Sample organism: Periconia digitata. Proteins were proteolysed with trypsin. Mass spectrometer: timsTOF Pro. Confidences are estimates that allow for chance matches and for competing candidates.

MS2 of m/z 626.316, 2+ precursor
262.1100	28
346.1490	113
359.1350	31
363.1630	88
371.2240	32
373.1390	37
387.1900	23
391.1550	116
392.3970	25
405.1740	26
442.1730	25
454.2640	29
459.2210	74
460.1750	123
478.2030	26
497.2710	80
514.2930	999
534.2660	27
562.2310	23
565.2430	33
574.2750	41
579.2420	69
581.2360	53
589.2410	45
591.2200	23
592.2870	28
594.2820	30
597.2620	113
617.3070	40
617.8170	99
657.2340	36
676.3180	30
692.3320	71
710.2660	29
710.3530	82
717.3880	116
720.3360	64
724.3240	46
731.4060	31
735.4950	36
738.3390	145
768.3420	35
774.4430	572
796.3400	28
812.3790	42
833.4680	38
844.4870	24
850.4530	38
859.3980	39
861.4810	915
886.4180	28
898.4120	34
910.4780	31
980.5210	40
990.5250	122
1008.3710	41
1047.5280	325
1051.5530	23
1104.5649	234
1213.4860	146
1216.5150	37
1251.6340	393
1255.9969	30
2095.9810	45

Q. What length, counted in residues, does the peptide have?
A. It contains 11 residues.

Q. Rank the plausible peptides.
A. FGGESFIPEIR
Match probability: 99%

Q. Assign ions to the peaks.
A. 514.29 y4, 861.48 y7, 774.44 y6, 1047.53 y9, 1104.56 y10, 738.34 b7, 460.18 b5-H2O, 990.53 y8, 391.16 b4, 617.82 precursor-NH3²⁺, 363.16 a4, 497.27 y4-NH3, 720.34 b7-H2O, 617.31 precursor-H2O²⁺

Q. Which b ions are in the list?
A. b4 and b7.

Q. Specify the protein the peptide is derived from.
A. Uncharacterized protein (PDIGIT_LOCUS5570, A0A9W4UAN7), residues 888 to 898.

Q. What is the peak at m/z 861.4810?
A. What appears at m/z 861.4810 is y7, namely the last 7 residues (SFIPEIR), charge 1+.

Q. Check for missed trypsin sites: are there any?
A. No missed sites.